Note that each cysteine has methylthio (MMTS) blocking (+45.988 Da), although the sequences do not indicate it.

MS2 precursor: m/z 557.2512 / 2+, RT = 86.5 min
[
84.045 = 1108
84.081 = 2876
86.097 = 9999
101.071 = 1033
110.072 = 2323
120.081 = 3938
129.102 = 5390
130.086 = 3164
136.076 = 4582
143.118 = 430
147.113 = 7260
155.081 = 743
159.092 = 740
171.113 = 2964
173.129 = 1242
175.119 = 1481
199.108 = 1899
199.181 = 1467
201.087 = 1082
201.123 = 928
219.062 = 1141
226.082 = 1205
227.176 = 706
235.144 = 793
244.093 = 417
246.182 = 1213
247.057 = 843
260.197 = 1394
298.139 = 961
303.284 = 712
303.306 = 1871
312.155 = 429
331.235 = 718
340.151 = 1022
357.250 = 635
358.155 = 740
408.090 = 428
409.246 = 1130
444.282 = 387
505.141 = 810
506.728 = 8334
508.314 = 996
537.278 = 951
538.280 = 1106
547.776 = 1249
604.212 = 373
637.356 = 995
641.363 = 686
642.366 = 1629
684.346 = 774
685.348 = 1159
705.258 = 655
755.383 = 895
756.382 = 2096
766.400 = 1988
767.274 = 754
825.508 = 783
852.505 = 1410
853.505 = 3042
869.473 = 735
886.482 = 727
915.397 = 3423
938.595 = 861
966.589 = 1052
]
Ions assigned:
m/z 147.11: y1+ +K
m/z 246.18: y2+ +V
m/z 409.25: y3+ +Y
m/z 508.31: y4+ +V
m/z 637.36: y5+ +E
m/z 766.40: y6+ +E
m/z 915.40: y7+ +C
m/z 506.73: y8++ +P
m/z 199.11: b2+ +TP
m/z 705.26: b6+
m/z 129.10: y1-H2O+
m/z 130.09: y1-NH3+
m/z 171.11: a2+
m/z 408.09: internal CEE
m/z 505.14: internal PCEE
m/z 604.21: internal PCEEV
m/z 767.27: internal PCEEVY
m/z 84.05: imm(E-H2O)
m/z 84.08: imm(K-NH3)
m/z 136.08: imm(Y)
Top hit: TPCEEVYVK - 99%
Chemical formula: C48H76N10O16S2
Matched intensity: 46%
Cleavages seen: 8 of 8
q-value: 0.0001
Protein: Filamin-C (Flnc, Q8VHX6)
Residues: 2678-2686
Neutral mass: 1112.488 Da

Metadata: In terms of species, the sample is from Mus musculus. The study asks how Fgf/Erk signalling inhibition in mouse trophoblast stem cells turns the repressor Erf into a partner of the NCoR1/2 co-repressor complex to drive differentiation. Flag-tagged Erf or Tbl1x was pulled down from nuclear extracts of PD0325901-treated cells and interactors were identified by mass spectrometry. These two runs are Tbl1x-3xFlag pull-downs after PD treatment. Conditions of this sample: strain: TSGFP trophoblast stem cell line; material: trophoblast stem cells; genotype: Tbl1x-3xFlag overexpression; treatment: PD0325901; dose: 3 µM; extract: anti-FLAG co-immunoprecipitation of nuclear extract, on-bead digest; method: Q Exactive HF. Proteins were cut into peptides with trypsin. Ion dissociation was performed by HCD.